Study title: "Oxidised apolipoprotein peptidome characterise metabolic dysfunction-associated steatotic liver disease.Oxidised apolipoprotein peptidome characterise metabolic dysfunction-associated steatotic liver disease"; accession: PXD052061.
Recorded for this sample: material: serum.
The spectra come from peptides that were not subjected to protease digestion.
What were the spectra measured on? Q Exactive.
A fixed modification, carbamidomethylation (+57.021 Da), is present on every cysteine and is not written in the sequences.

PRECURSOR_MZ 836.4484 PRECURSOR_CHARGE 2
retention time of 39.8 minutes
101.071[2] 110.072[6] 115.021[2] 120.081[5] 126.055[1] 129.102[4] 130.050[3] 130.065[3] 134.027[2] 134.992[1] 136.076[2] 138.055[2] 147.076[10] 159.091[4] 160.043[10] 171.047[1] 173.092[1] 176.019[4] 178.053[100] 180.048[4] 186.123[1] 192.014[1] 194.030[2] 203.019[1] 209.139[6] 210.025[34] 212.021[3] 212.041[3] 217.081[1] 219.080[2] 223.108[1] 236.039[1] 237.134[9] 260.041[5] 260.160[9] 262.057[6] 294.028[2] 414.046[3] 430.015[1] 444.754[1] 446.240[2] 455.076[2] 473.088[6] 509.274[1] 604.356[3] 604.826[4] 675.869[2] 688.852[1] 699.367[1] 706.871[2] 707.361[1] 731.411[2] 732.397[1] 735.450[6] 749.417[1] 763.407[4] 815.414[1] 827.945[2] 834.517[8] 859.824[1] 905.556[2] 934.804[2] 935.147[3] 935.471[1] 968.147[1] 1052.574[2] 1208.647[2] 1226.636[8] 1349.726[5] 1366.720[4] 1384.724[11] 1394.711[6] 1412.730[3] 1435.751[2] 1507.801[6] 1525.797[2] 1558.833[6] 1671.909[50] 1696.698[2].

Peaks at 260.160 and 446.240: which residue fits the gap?
The two peaks differ by 186.080; this matches tryptophan (W), residue mass 186.079.

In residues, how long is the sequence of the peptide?
15 residues.

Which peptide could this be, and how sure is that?
HVGSKLIVAM(ox)SSWLQ
Match confidence: 0.99
Next best: none found

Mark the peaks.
{"147.076": "y1", "260.160": "y2", "446.240": "y3", "1435.751": "y13", "237.134": "b2", "509.274": "b5", "735.450": "b7", "834.517": "b8", "905.556": "b9", "1052.574": "b10", "1226.636": "b12", "1412.730": "b13", "706.871": "b13²⁺", "1525.797": "b14", "763.407": "b14²⁺", "130.050": "y1-NH3", "604.356": "b6-H2O", "1208.647": "b12-H2O", "604.826": "b12-H2O²⁺", "1394.711": "b13-H2O", "1507.801": "b14-H2O", "209.139": "a2", "827.945": "prec-NH3²⁺", "101.071": "imm. Q", "110.072": "imm. H", "159.091": "imm. W"}

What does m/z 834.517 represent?
Peak m/z 834.517 -> b8: the first 8 residues (HVGSKLIV), charge 1+.

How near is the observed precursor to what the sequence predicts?
The m/z calculates to 836.4480, so the error is +0.5 ppm.

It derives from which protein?
Apolipoprotein B-100 (APOB, P04114), residues 1225 to 1239.